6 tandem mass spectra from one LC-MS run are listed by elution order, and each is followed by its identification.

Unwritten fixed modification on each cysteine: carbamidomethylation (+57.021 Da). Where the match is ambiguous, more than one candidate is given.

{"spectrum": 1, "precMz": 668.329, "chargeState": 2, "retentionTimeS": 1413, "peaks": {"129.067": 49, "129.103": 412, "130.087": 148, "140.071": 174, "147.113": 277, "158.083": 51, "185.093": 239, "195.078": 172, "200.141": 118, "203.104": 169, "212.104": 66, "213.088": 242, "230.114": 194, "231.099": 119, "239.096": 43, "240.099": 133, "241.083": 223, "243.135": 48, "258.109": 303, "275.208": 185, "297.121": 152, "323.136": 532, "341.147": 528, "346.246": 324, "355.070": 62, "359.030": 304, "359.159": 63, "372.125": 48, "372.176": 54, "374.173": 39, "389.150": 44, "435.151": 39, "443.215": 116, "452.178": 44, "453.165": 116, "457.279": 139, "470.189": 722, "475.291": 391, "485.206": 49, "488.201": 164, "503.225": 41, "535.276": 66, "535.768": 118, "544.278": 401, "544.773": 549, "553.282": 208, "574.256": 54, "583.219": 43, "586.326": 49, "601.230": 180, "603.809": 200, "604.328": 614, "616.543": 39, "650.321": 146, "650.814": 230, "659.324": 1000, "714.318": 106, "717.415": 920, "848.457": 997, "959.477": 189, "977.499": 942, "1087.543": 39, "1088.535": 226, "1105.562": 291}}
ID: ETQEMLEEAKK (confidence 99%)
Share of listed intensity explained: 80%
Bond coverage: 10 of 10
Protein: Prefoldin subunit 4 (PFDN4, Q9NQP4)
Assignments:
129.103	y1-H2O
130.087	y1-NH3
147.113	y1
200.141	internal AK
203.104	a2
212.104	internal TQ-H2O
213.088	b2-H2O
230.114	internal TQ
231.099	b2
240.099	internal QE-H2O
243.135	internal LE
258.109	internal QE
275.208	y2
341.147	b3-H2O
346.246	y3
359.159	b3
372.176	internal LEE
374.173	internal EML
389.150	internal QEM
443.215	internal LEEA
457.279	y4-H2O
470.189	b4-H2O
475.291	y4
488.201	b4
544.278	y9-H2O++
544.773	y9-NH3++
553.282	y9++
586.326	y5-H2O
601.230	b5-H2O
603.809	y10++
604.328	y5
659.324	prec-H2O++
714.318	b6-H2O
717.415	y6
848.457	y7
959.477	y8-H2O
977.499	y8
1087.543	y9-H2O
1088.535	y9-NH3
1105.562	y9

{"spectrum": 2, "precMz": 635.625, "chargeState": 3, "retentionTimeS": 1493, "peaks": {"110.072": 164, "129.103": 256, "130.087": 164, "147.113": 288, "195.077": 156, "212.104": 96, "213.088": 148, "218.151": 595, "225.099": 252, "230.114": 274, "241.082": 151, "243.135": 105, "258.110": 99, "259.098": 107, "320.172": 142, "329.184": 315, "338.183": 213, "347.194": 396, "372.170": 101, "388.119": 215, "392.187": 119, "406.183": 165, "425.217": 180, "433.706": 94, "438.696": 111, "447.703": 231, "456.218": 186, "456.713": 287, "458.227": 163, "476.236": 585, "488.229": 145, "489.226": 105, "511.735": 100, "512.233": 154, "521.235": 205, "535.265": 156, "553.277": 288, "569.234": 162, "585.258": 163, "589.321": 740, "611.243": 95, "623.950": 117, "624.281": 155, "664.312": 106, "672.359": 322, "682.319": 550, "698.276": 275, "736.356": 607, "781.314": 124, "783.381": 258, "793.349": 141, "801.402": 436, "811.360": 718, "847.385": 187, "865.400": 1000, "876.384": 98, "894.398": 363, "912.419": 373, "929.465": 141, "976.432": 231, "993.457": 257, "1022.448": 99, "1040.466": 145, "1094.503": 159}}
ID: ISHSQEETQEM[+15.9949]LEEAK (confidence 99%)
Share of listed intensity explained: 76%
Bond coverage: 13 of 15
Protein: Prefoldin subunit 4 (PFDN4, Q9NQP4)
Assignments:
110.072	imm H
129.103	y1-H2O
130.087	y1-NH3
147.113	y1
212.104	internal TQ-H2O
218.151	y2
225.099	internal SH
230.114	internal TQ
243.135	internal LE
258.110	internal QE
320.172	b3-H2O
329.184	y3-H2O
338.183	b3
347.194	y3
406.183	b7++
425.217	b4
447.703	b8-H2O++
458.227	y4-H2O
476.236	y4
488.229	y8-H2O++
511.735	b9-H2O++
535.265	b5-H2O
553.277	b5
585.258	b10++
589.321	y5
664.312	b6-H2O
672.359	y6-CH4SO
682.319	b6
736.356	y6
793.349	b7-H2O
801.402	y7-CH4SO
811.360	b7
847.385	y7-H2O
865.400	y7
894.398	b8-H2O
929.465	y8-CH4SO
976.432	y8-NH3
993.457	y8
1022.448	b9-H2O
1040.466	b9
1094.503	y9

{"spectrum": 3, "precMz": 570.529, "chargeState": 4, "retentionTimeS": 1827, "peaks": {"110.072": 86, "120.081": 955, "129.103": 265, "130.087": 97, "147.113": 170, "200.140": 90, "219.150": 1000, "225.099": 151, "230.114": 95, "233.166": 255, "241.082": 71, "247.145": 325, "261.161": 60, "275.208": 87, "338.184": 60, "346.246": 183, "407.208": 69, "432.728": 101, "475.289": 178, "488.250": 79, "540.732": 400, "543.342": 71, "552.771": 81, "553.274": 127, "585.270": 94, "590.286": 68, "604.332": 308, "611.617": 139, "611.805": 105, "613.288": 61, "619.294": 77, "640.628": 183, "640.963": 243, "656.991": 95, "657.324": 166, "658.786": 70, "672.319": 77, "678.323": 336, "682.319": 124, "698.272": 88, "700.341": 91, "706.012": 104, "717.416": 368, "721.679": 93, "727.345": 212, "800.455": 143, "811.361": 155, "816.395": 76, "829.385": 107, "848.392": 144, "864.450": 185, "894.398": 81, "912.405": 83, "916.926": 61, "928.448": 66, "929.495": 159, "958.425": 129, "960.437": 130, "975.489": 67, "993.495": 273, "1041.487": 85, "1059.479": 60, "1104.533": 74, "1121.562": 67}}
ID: VFISHSQEETQEM[+15.9949]LEEAKK (confidence 99%)
Share of listed intensity explained: 77%
Bond coverage: 16 of 18
Protein: Prefoldin subunit 4 (PFDN4, Q9NQP4)
Assignments:
110.072	imm H
120.081	imm F
129.103	y1-H2O
130.087	y1-NH3
147.113	y1
200.140	internal AK
219.150	a2
225.099	internal SH
230.114	internal TQ
233.166	internal FI-CO
247.145	b2
261.161	internal FI
275.208	y2
338.184	internal ISH
346.246	y3
432.728	y7++
475.289	y4
488.250	y8-H2O++
552.771	y9-NH3++
604.332	y5
611.617	y15+++
611.805	y10++
640.628	y16+++
640.963	y16+++ iso1
678.323	y17+++
717.416	y6
727.345	y18+++
800.455	y7-CH4SO
816.395	y14-CH4SO++
829.385	b14-H2O++
848.392	y14++
864.450	y7
894.398	b15-NH3++
916.926	y15++
928.448	b8
929.495	y8-CH4SO
958.425	b16-H2O++
960.437	y16++
975.489	y8-H2O
993.495	y8
1104.533	y9-NH3
1121.562	y9

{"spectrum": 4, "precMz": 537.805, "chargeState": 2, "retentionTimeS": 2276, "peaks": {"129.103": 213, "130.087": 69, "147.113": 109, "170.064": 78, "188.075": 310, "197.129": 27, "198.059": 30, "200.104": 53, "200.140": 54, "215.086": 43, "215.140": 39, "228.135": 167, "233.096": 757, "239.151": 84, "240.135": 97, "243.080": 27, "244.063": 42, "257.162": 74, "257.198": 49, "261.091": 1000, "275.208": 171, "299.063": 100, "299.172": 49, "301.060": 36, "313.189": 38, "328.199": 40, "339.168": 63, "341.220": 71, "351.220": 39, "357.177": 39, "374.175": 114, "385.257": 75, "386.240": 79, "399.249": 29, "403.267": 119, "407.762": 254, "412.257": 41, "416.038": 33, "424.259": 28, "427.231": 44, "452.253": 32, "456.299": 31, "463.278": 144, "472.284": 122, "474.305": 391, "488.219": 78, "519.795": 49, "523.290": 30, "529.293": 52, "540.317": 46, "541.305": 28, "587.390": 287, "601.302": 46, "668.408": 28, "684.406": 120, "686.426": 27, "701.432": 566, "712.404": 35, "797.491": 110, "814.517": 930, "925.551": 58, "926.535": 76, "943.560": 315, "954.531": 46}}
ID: MELNLAQKK (confidence 99%)
Share of listed intensity explained: 85%
Bond coverage: 8 of 8
Protein: Prefoldin subunit 3 (VBP1, P61758)
Assignments:
129.103	y1-H2O
130.087	y1-NH3
147.113	y1
200.104	internal AQ
200.140	internal LN-CO
228.135	internal LN
233.096	a2
243.080	b2-H2O
257.162	internal QK
257.198	y2-H2O
261.091	b2
275.208	y2
299.172	internal NLA
313.189	internal LAQ
328.199	internal AQK
339.168	internal ELN-H2O
341.220	internal LNL
351.220	y6++
357.177	internal ELN
374.175	b3
385.257	y3-H2O
386.240	y3-NH3
399.249	y7-NH3++
403.267	y3
407.762	y7++
412.257	internal LNLA
427.231	internal NLAQ
463.278	y8-H2O++
472.284	y8++
474.305	y4
488.219	b4
529.293	prec-NH3++
587.390	y5
601.302	b5
684.406	y6-NH3
701.432	y6
797.491	y7-NH3
814.517	y7
925.551	y8-H2O
926.535	y8-NH3
943.560	y8

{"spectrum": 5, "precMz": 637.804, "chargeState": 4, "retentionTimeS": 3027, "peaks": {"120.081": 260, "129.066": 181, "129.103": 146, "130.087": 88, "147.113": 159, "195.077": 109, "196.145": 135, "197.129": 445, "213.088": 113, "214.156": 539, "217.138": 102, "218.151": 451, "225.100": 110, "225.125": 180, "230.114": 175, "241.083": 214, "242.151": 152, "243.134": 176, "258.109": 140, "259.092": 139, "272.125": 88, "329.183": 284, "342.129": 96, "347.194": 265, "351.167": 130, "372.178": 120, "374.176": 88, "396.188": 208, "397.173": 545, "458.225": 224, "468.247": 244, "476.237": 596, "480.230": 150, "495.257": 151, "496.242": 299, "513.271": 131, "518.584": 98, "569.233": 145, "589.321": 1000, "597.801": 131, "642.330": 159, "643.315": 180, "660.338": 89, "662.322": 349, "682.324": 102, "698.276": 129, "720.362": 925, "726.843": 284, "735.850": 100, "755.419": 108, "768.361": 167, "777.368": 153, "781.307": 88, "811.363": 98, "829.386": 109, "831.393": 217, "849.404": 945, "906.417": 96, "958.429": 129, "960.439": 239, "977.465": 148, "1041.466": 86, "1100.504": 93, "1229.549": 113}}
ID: QIGDVFISHSQEETQEMLEEAK (confidence 99%)
Share of listed intensity explained: 79%
Bond coverage: 12 of 21
Protein: Prefoldin subunit 4 (PFDN4, Q9NQP4)
Assignments:
120.081	imm F
129.103	y1-H2O
130.087	y1-NH3
147.113	y1
214.156	a2
218.151	y2
225.100	internal SH
225.125	b2-NH3
230.114	internal TQ
241.083	internal EE-H2O
242.151	b2
243.134	internal LE
258.109	internal QE
259.092	internal EE
272.125	internal GDV
329.183	y3-H2O
347.194	y3
372.178	internal LEE
374.176	internal EML
396.188	b4-H2O
397.173	b4-NH3
458.225	y4-H2O
476.237	y4
480.230	y8-H2O++
495.257	b5-H2O
496.242	b5-NH3
513.271	b5
589.321	y5
597.801	b11-H2O++
642.330	b6-H2O
643.315	b6-NH3
660.338	b6
662.322	b12-H2O++
720.362	y6
726.843	b13-H2O++
735.850	b13++
777.368	b14-H2O++
831.393	y7-H2O
849.404	y7
906.417	b16-NH3++
960.439	y8-NH3
977.465	y8

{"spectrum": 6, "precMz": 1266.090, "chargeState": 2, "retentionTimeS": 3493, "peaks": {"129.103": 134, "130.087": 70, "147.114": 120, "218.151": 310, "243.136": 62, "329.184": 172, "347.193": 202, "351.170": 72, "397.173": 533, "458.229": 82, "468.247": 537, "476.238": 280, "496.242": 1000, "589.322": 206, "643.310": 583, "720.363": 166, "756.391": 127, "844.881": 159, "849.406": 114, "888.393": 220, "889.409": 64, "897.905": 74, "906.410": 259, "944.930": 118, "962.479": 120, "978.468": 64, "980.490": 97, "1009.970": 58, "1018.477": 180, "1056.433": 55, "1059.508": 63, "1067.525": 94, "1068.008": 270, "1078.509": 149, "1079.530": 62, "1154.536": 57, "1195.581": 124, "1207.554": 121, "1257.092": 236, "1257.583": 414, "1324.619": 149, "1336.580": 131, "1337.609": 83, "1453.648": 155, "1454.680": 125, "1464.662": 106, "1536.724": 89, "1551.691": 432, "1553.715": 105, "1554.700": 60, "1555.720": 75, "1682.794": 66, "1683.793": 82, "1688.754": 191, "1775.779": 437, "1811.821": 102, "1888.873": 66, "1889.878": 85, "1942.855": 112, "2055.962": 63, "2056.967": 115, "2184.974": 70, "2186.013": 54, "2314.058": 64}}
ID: [-17.0265]-QIGDVFISHSQEETQEMLEEAK (confidence 99%)
Share of listed intensity explained: 92%
Bond coverage: 18 of 21
Protein: Prefoldin subunit 4 (PFDN4, Q9NQP4)
Assignments:
129.103	y1-H2O
130.087	y1-NH3
147.114	y1
218.151	y2
243.136	internal LE
329.184	y3-H2O
347.193	y3
397.173	b4
458.229	y4-H2O
468.247	a5
476.238	y4
496.242	b5
589.322	y5
643.310	b6
720.363	y6
756.391	b7
844.881	y14++
849.406	y7
888.393	y15++
897.905	b16-NH3++
906.410	b16++
944.930	y16++
962.479	b9-H2O
980.490	b9
1009.970	y17-NH3++
1018.477	y17++
1059.508	y18-NH3++
1067.525	b10
1068.008	y18++
1078.509	y9
1195.581	b11
1207.554	y10
1257.092	prec-H2O++
1257.583	prec-NH3++
1324.619	b12
1336.580	y11
1453.648	b13
1464.662	y12
1536.724	b14-H2O
1551.691	y13
1554.700	b14
1682.794	b15
1683.793	b15 iso1
1688.754	y14
1775.779	y15
1811.821	b16
1888.873	y16
1889.878	y16 iso1
1942.855	b17
2055.962	b18
2056.967	b18 iso1
2184.974	b19
2314.058	b20

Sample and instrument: The sample under study is from Homo sapiens. Fragmentation type: HCD.